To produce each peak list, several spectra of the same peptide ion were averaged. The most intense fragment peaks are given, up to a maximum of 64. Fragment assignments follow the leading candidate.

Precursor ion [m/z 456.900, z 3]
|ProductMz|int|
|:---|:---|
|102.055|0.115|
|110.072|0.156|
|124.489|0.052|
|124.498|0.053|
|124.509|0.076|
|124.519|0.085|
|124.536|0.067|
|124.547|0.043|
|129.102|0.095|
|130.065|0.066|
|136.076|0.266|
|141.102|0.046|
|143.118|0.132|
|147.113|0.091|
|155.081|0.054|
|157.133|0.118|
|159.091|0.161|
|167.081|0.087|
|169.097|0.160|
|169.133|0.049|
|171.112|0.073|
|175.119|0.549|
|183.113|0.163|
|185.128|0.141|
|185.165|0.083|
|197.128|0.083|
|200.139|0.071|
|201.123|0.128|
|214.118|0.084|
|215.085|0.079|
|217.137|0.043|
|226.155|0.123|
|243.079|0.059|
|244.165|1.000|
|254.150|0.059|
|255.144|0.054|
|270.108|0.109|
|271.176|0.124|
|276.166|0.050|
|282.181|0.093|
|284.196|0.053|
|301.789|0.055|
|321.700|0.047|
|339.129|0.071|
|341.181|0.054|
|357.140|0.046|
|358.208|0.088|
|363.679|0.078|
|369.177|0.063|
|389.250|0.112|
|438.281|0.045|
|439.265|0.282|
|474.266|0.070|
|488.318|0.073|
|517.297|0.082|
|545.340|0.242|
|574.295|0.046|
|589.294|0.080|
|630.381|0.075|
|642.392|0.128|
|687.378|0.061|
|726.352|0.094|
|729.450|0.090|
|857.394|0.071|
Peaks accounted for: 110.072 -> imm. H, 159.091 -> imm. W, 175.119 -> y1, 254.150 -> int PGV, 276.166 -> y2, 321.700 -> y6^2+, 389.250 -> y3, 488.318 -> y4, 545.340 -> y5, 642.392 -> y6
Best match: VC[+57.0215]HGSWPGVITR, confident, 99%
Modifications: carbamidomethylation on C2
Formula: C60H93N19O16S
Calculated mass: 1367.6768 Da
Intensity explained: 22%
Bonds covered: 6 of 11
Source protein: dITP/XTP pyrophosphatase (rdgB, P52061)
Taxon: Escherichia coli
Residues the ladder does not order: V1-W6

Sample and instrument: Sample from Escherichia coli. Method used for fragmentation: HCD.